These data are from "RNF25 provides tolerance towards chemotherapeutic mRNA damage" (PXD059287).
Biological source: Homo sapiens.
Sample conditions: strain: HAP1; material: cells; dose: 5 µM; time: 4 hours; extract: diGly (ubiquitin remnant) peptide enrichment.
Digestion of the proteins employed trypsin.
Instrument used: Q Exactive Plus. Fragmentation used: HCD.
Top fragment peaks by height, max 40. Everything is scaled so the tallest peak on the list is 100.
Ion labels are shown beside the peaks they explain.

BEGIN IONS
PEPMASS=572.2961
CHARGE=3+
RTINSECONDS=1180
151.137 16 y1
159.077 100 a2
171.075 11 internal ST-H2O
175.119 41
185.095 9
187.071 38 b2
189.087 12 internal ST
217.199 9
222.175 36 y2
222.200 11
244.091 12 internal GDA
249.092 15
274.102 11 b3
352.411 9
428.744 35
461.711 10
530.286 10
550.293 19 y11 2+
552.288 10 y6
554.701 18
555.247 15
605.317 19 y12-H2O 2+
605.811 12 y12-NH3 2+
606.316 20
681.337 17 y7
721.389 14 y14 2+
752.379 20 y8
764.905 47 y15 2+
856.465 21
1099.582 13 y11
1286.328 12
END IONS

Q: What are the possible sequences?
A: DASTLQSQK[Label:2H(4)]AEGTGDAK[Label:2H(4)] 99%

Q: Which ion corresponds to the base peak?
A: The annotation at m/z 159.077 is a2, which stands for the first 2 residues (DA), charge 1+, minus CO.

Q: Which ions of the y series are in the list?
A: y1, y2, y6, y7, y8, y11, y14 and y15.

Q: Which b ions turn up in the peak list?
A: b2 and b3.

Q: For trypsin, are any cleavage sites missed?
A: The peptide contains none.